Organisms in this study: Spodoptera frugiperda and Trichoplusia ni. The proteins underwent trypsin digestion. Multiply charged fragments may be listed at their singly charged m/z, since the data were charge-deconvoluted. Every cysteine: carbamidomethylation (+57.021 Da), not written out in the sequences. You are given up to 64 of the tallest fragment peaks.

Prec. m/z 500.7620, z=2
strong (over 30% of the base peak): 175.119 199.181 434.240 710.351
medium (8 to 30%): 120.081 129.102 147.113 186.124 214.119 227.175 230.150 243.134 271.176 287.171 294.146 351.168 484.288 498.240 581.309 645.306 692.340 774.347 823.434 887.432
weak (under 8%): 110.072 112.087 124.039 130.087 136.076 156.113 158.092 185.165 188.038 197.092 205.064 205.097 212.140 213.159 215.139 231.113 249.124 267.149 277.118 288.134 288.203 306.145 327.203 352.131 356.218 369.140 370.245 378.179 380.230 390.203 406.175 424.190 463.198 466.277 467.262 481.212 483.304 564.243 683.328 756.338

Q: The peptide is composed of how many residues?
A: Its length is 8 residues.

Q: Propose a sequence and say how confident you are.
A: ILEFFGM(+15.99)K
Confidence in the match: secure
Alternatives: n/a

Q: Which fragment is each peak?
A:
199.181 → a2+
710.351 → y6-CH4SO+
434.240 → y4-CH4SO+
581.309 → y5-CH4SO+
227.175 → b2+
823.434 → y7-CH4SO+
351.168 → y3+
287.171 → y3-CH4SO+
120.081 → imm(F)
774.347 → y6+
645.306 → y5+
498.240 → y4+
129.102 → y1-H2O+
294.146 → y2+
147.113 → y1+
230.150 → y2-CH4SO+
887.432 → y7+
277.118 → y2-NH3+
756.338 → y6-H2O+
390.203 → LEF internal
130.087 → y1-NH3+
356.218 → b3+
481.212 → y4-NH3+
352.131 → FGM(+15.99) internal

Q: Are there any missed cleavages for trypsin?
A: No missed sites.

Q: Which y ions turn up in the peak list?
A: y1, y2, y3, y4, y5, y6 and y7.